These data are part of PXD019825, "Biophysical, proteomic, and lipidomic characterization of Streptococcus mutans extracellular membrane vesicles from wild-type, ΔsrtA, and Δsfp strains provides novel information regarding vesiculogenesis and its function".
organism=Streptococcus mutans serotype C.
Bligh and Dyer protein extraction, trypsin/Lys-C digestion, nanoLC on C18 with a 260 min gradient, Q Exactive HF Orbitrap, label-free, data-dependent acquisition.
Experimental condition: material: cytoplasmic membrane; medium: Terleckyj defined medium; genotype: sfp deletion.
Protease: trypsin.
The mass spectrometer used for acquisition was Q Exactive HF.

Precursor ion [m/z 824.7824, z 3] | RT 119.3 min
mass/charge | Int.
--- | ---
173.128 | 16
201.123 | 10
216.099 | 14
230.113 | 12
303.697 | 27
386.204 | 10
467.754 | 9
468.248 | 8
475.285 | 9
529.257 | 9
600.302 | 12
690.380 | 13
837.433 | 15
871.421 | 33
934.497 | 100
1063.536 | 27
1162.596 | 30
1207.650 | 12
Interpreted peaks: y4 = 475.29 | y6 = 690.38 | y7 = 837.43 | y8 = 934.50 | y8^2+ = 467.75 | y9 = 1063.54 | y10 = 1162.60 | b3 = 230.11 | b6 = 529.26 | b7 = 600.30 | internal-NT = 216.10 | internal-INTG = 386.20
Candidate peptides:
  SAAADLAIINTGLVVEPFSQNLTK, probable, 90%
Modified residues: none
Elemental formula: C110H182N28O36
Share of listed intensity explained: 71%
Bonds covered: 9 of 23
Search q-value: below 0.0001
Source protein: Metallophosphoesterase (IGS65_005325, A0AAX1K0Q8)
Protein's organism: Streptococcus mutans
Precursor neutral mass: 2471.325 Da
Order not shown by the fragments: S1-A3, A4-L6, I8-V14, S19-Q20, N21-K24